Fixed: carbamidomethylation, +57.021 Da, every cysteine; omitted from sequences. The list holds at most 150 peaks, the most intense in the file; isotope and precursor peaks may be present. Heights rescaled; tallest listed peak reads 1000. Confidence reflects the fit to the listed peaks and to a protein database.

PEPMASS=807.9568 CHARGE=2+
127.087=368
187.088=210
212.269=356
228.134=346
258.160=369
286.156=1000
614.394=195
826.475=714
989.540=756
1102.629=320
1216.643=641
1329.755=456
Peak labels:
IN internal: 228.134
a2: 258.160
b2: 286.156
y5: 614.394
y7: 826.475
y8: 989.540
y9: 1102.629
y11: 1329.755
Suggested sequence: VWINIYPDRPLTK 0.90
Modifications: none; Chemical formula: C77H119N19O19; Theoretical neutral mass: 1613.8930 Da; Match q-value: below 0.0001; Order taken from the database: V1-W2, I3-N4, P7-D8, R9-K13

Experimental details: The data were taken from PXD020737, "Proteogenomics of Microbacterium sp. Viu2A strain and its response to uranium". Sample species: Microbacterium sp. Sample conditions: strain: Viu2A. The peptides come from proteins digested with trypsin. Note that the instrument was Q Exactive HF.